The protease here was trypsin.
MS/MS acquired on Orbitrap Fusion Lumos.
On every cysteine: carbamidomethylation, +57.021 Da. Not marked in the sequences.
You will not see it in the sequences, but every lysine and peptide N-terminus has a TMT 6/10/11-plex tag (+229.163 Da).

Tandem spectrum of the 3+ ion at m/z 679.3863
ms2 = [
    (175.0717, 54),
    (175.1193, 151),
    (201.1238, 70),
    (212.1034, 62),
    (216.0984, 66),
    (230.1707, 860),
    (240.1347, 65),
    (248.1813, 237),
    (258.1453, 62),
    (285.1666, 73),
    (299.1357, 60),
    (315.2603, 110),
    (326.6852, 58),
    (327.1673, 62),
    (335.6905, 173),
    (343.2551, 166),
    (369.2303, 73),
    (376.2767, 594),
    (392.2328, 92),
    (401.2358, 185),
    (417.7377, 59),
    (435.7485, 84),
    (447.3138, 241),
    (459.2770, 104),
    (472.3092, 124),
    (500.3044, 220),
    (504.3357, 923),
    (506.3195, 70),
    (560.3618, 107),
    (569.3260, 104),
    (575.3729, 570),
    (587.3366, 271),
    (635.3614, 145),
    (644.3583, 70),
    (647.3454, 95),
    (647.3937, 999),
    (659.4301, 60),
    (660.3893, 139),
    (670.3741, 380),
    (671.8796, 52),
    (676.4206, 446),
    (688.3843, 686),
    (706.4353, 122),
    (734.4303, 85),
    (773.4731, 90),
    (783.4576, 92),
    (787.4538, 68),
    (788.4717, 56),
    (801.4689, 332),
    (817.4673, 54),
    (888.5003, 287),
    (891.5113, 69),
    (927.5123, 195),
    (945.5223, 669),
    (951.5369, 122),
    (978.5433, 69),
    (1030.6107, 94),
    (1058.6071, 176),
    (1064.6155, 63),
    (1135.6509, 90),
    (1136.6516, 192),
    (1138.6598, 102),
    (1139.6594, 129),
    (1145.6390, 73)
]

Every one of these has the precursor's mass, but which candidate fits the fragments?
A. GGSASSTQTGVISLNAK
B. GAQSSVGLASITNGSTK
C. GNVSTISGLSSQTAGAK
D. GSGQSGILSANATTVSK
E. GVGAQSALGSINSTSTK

It is C, GNVSTISGLSSQTAGAK.

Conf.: confident
Identified fragments: 376.2767 y1 | 447.3138 y2 | 504.3357 y3 | 575.3729 y4 | 676.4206 y5 | 891.5113 y7 | 978.5433 y8 | 401.2358 b2 | 500.3044 b3 | 587.3366 b4 | 688.3843 b5 | 801.4689 b6 | 888.5003 b7 | 945.5223 b8 | 1058.6071 b9 | 1145.6390 b10 | 787.4538 y6-NH3 | 569.3260 b4-H2O | 670.3741 b5-H2O | 783.4576 b6-H2O | 927.5123 b8-H2O | 472.3092 a3 | 660.3893 a5 | 773.4731 a6 | 1030.6107 a9 | 175.0717 int SS | 201.1238 int IS | 216.0984 int SQ | 240.1347 int ISG-H2O | 258.1453 int ISG | 230.1707 whole tag